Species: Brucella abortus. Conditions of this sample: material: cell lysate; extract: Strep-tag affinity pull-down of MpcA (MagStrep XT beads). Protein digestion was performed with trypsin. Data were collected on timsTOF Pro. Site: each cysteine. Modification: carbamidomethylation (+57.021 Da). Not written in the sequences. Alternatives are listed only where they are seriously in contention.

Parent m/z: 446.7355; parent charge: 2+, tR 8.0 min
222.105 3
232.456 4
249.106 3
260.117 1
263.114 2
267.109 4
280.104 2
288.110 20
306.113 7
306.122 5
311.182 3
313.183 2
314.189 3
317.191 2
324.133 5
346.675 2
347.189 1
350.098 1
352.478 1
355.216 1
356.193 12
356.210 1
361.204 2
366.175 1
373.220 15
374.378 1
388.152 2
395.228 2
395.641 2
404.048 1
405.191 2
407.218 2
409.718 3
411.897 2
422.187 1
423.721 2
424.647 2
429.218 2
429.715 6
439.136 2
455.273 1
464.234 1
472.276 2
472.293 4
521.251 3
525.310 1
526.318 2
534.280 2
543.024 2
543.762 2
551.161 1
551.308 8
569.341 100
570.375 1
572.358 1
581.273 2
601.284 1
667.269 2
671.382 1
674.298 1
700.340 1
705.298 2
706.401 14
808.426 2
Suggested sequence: GEHPVPTR
ID confidence: secure, 99%
Other contenders: n/a
Cleavages seen: 4 of 7; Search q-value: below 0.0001; Protein: Hbd, 3-hydroxybutyryl-CoA dehydrogenase (hbd, Q57AT5); Protein positions: 284-291; Organism: Brucella abortus; Measured neutral mass: 891.456 Da; Stretches of unproven order: G1-E2, P6-R8
Assignments: internal-EH = 267.109, b3-H2O = 306.122, b3 = 324.133, y3-NH3 = 356.193, y3 = 373.220, internal-PVPT = 395.228, y4 = 472.293, y5 = 569.341, b7-H2O = 700.340, y6 = 706.401